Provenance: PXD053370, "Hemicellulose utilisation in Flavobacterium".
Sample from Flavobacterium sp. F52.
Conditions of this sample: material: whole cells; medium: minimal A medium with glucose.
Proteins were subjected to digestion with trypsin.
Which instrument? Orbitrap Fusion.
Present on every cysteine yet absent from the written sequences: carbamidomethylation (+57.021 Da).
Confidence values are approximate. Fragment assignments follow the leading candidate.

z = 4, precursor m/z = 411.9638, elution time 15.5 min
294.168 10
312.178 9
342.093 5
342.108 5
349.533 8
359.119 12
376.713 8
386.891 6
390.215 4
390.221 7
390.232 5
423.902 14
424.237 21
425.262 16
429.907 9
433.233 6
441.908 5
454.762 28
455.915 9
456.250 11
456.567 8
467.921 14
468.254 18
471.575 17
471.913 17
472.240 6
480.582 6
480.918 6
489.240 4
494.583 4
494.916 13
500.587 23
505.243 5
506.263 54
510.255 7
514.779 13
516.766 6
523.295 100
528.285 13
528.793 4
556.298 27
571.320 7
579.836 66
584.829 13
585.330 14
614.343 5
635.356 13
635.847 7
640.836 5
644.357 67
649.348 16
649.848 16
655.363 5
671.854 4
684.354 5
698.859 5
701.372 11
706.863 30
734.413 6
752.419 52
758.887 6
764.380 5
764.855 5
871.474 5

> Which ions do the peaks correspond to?
294.168 [y2-H2O], 312.178 [y2], 359.119 [internal DNE], 376.713 [y6²⁺], 386.891 [y9³⁺], 425.262 [y3], 429.907 [y10³⁺], 454.762 [y7²⁺], 467.921 [y11³⁺], 468.254 [y11³⁺ isotope], 506.263 [y12³⁺], 514.779 [y8-NH3²⁺], 523.295 [y8²⁺], 556.298 [y4], 571.320 [y9-NH3²⁺], 579.836 [y9²⁺], 635.356 [y10-H2O²⁺], 635.847 [y10-NH3²⁺], 644.357 [y10²⁺], 655.363 [y5], 701.372 [y11²⁺], 752.419 [y6], 758.887 [y12²⁺]

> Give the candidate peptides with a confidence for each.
{"GADNELHRPVMIHR": "99%"}

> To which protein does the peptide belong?
Threonine--tRNA ligase (thrS, A0ABY0M127, Flavobacterium anhuiense), residues 504 to 517.

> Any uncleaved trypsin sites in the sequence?
No missed cleavages.

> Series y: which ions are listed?
y2, y3, y4, y5, y6, y7, y8, y9, y10, y11 and y12.

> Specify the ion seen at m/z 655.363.
m/z 655.363 is assigned as y5, that is, the last 5 residues (VMIHR), charge 1+.